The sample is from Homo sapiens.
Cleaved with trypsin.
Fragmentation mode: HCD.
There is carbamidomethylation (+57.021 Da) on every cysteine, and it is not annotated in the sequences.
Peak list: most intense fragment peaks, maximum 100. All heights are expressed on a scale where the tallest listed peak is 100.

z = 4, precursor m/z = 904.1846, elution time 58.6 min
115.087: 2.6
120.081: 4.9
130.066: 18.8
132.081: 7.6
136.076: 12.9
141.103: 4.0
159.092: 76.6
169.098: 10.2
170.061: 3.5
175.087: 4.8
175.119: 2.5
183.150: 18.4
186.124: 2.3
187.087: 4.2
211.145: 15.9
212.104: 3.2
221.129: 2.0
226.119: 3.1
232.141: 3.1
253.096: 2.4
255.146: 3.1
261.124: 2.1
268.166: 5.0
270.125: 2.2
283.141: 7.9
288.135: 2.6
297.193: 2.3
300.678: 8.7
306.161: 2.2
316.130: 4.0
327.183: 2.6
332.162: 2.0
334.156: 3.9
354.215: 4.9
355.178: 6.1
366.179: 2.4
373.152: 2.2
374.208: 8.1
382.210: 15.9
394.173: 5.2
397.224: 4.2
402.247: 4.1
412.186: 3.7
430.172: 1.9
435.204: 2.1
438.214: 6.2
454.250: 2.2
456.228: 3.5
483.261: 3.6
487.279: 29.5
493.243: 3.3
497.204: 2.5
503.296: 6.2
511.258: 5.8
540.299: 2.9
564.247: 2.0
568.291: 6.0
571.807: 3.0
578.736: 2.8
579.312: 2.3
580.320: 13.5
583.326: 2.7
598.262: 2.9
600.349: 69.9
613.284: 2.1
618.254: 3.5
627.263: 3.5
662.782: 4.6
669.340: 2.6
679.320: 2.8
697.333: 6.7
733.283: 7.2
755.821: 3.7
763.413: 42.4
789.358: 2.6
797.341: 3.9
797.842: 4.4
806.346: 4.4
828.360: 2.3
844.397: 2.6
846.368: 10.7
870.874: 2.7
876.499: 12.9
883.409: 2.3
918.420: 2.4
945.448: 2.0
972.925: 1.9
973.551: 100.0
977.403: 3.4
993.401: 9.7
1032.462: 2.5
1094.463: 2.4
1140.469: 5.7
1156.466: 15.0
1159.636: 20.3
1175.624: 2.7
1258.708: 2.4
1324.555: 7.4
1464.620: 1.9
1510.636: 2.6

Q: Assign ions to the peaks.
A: 175.119 -> y1; 232.141 -> y2; 402.247 -> y4; 503.296 -> y5; 600.349 -> y6; 300.678 -> y6(2+); 763.413 -> y7; 382.210 -> y7(2+); 876.499 -> y8; 973.551 -> y9; 487.279 -> y9(2+); 1159.636 -> y10; 580.320 -> y10(2+); 1258.708 -> y11; 618.254 -> b5; 733.283 -> b6; 846.368 -> b7; 993.401 -> b8; 497.204 -> b8(2+); 1156.466 -> b9; 578.736 -> b9(2+); 627.263 -> b10(2+); 1324.555 -> b11; 662.782 -> b11(2+); 1510.636 -> b12; 755.821 -> b12(2+); 806.346 -> b13(2+); 972.925 -> b15(2+); 1094.463 -> b18(2+); 583.326 -> y6-NH3; 571.807 -> y10-NH3(2+); 828.360 -> b7-H2O; 797.341 -> b13-H2O(2+); 870.874 -> b14-H2O(2+); 141.103 -> int PA-CO; 169.098 -> int PA; 183.150 -> int PI-CO; 211.145 -> int PI; 212.104 -> int GGP; 226.119 -> int GPA; 253.096 -> int HD; 261.124 -> int YP; 268.166 -> int PAV; 270.125 -> int WT-H2O; 283.141 -> int GGPA; 288.135 -> int WT; 306.161 -> int FW-CO; 316.130 -> int WE; 332.162 -> int YPA; 334.156 -> int FW; 355.178 -> int PAW; 366.179 -> int HDI; 373.152 -> int WEG; 374.208 -> int PIY; 397.224 -> int WPI; 430.172 -> int EYH; 435.204 -> int WTF; 454.250 -> int PAVW; 456.228 -> int PAWT; 564.247 -> int TFWE; 120.081 -> F immonium; 136.076 -> Y immonium; 159.092 -> W immonium; 797.842 -> b13-H2O(2+) iso1

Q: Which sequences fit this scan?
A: TSEYHDIM(ox)YPAWTFWEGGPAVWPIYPTGLGR
Match confidence: confident, 99%

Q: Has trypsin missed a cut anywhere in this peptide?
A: No.

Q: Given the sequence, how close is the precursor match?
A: A theoretical m/z of 904.1776 puts the error at +7.8 ppm.

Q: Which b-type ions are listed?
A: b5, b6, b7, b8, b9, b10, b11, b12, b13, b15 and b18.